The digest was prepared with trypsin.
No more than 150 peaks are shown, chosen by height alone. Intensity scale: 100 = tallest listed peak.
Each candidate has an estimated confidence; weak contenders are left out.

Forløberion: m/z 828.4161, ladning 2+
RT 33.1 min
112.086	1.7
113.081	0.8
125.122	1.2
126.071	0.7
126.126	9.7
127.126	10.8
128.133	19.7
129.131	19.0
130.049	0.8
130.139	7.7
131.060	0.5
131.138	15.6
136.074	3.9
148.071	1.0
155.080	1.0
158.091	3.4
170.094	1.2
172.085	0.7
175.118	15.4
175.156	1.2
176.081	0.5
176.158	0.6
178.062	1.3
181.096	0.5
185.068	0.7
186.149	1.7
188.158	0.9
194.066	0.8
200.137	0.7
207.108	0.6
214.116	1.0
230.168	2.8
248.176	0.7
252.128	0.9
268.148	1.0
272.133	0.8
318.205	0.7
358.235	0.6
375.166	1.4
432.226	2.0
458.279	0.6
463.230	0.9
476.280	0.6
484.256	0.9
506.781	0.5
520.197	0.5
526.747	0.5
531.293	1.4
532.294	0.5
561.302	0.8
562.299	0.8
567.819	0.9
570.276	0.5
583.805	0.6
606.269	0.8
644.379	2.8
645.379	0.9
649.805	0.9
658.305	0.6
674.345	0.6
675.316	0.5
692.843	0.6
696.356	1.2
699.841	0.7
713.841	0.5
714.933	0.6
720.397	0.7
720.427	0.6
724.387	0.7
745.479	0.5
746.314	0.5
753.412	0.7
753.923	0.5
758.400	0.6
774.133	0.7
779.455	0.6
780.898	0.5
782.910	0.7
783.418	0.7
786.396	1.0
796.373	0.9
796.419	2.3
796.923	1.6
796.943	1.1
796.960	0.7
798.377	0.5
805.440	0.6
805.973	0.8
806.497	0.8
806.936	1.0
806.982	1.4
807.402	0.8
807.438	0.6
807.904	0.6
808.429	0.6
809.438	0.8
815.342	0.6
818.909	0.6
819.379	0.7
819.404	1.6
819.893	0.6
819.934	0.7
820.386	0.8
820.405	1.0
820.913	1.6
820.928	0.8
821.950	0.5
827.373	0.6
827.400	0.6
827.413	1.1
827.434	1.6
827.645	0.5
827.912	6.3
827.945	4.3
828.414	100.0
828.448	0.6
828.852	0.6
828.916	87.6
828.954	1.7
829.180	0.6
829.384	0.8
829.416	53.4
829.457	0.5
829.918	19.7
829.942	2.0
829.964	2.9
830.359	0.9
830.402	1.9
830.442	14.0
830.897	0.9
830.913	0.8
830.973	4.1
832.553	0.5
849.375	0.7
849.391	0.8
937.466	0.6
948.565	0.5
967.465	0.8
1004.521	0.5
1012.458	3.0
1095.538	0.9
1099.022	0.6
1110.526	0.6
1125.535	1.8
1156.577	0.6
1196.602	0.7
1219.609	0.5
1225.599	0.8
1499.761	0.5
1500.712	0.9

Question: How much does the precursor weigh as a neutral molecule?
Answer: Evaluating 2 × (m/z − 1.00728) gives 1654.818 Da.

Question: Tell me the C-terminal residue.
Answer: That is arginine (R).

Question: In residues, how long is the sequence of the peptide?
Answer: Number of residues: 12.

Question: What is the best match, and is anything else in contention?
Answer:
1. [TMT6plex]-SDVLYC[Carbamidomethyl]QVTADR	99%

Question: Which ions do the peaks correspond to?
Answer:
- y1, 175.118
- y5, 561.302
- y7, 849.391
- y8, 1012.458
- y9, 1125.535
- b2, 432.226
- b3, 531.293
- b4, 644.379
- b6, 967.465
- b7, 1095.538
- y1-NH3, 158.091
- y2-H2O, 272.133
- precursor-H2O(2+), 819.404
- precursor-NH3(2+), 819.893
- precursor(2+), 828.414
- imm. R-NH3, 112.086
- imm. Y, 136.074
- whole tag, 230.168
- reporter ion, 126.126
- reporter ion, 127.126
- reporter ion, 128.133
- reporter ion, 129.131
- reporter ion, 130.139
- reporter ion, 131.138
- b3 iso1, 532.294
- b4 iso1, 645.379
- precursor(2+) iso1, 828.916

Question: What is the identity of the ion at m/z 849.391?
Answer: The signal at m/z 849.391 corresponds to y7, namely the last 7 residues (CQVTADR), charge 1+.